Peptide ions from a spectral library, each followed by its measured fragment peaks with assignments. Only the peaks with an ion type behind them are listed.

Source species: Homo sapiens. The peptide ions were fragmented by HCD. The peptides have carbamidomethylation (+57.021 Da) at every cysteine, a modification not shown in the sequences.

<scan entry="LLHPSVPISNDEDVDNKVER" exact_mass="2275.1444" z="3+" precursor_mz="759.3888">
<moz>110.0715 167.0813 175.1189 183.1491 185.0918 199.1801 202.0815 211.1444 235.1186 251.1501 266.1489 284.1601 298.1755 304.1641 317.1077 323.1884 346.2230 363.7183 364.2338 372.7226 403.2319 421.2202 430.2350 487.7479 527.2452 531.3224 543.2639 552.2719 609.7814 619.3872 628.3387 629.3750 645.3668 647.3864 683.9996 684.3316 710.3188 743.3636 806.3832 806.8801 815.3878 857.5178 859.4607 864.9177 948.4564 956.9644 974.4858 1103.5306 1218.5520 1332.6000 1419.6398 1612.7538 1629.7651</moz>
<rel>100.0 23.5 26.3 24.4 12.4 5.7 5.9 11.6 36.4 8.6 22.2 11.6 8.5 13.2 6.0 10.3 58.0 7.7 93.1 5.3 23.2 5.9 10.9 9.0 13.9 13.0 6.7 6.2 5.2 5.3 8.2 19.4 61.0 30.0 5.9 11.0 28.7 6.7 9.3 23.4 98.0 9.1 30.7 12.3 9.4 45.2 25.7 19.2 8.9 9.3 25.2 5.1 19.6</rel>
<label>"Imm-H" "int PS-H2O" "y1" "int PI-CO" "int PS" "a2" "int SN" "int PI" "int HP" "int LH" "int PSV-H2O" "int PSV" "int PIS" "y2" "int SND" "y5²⁺" "b3-H2O" "b7-H2O²⁺" "b3" "b7²⁺" "y3" "int HPSV" "y7²⁺" "y8²⁺" "int PISND" "y4" "y9-H2O²⁺" "y9²⁺" "y10²⁺" "a6" "y5-NH3" "b6-H2O" "y5" "b6" "y18³⁺" "y18³⁺ iso1" "y12²⁺" "y6-NH3" "y14-H2O²⁺" "y14-NH3²⁺" "y14²⁺" "b8" "y7" "y15²⁺" "y17-NH3²⁺" "y17²⁺" "y8" "y9" "y10" "y11" "y12" "y14-NH3" "y14"</label>
</scan>
How sure: 0.99